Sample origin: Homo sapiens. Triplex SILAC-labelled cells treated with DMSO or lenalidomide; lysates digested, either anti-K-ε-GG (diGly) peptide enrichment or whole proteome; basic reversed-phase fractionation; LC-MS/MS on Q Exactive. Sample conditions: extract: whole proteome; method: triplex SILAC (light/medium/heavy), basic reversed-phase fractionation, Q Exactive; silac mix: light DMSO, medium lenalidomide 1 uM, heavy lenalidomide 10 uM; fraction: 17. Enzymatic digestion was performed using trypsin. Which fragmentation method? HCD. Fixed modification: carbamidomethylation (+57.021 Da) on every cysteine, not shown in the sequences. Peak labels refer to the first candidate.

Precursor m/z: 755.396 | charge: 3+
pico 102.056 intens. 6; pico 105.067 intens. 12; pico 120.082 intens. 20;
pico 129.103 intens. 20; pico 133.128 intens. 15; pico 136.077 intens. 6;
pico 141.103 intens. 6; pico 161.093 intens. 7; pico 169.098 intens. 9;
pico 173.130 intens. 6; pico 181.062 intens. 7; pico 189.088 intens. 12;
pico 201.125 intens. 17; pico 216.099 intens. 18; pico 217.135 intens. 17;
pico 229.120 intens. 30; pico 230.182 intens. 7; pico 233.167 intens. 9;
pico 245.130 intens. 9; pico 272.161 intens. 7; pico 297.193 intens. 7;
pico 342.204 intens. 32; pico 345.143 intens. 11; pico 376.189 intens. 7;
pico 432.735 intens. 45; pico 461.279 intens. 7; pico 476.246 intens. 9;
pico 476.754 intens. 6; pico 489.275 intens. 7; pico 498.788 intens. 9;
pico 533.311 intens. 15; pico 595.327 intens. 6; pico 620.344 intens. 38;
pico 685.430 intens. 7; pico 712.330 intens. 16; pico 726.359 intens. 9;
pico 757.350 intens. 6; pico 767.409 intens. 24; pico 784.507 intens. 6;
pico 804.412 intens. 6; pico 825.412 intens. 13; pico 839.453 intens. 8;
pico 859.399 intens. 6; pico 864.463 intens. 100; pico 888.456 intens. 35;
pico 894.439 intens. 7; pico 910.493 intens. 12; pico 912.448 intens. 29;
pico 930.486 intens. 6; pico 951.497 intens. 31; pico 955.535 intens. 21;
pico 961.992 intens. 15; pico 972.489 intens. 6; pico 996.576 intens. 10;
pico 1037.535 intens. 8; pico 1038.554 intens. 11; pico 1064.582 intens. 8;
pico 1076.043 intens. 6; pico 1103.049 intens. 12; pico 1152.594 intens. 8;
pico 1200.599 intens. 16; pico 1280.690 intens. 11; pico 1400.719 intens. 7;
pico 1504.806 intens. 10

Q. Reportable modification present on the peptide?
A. None.

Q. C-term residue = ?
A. Residue: arginine (R).

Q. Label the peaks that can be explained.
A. 533.311 y5; 620.344 y6 +S; 767.409 y7 +F; 864.463 y8 +P; 432.735 y8^2; 951.497 y9 +S; 476.246 y9^2; 1064.582 y10 +L; 804.412 y15^2; 888.456 y17^2 +PA; 961.992 y18^2 +F; 1076.043 y20^2 +DI; 229.120 b2 +ID; 342.204 b3 +I; 489.275 b4 +F; 1200.599 b11; 1400.719 b13 +LS; 201.125 a2; 461.279 a4; 141.103 internal PA-28; 161.093 internal TS-28; 169.098 internal PA; 189.088 internal TS; 217.135 internal FP-28; 245.130 internal FP; 297.193 internal PAK; 376.189 internal DIF; 102.056 immonium E; 120.082 immonium F

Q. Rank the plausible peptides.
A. {"IDIFPAKENGDLSPFSGTSLR": "99%"}

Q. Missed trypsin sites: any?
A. Yes: after K7 (1 in all).

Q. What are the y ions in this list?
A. y5, y6, y7, y8, y9, y10, y15, y17, y18 and y20.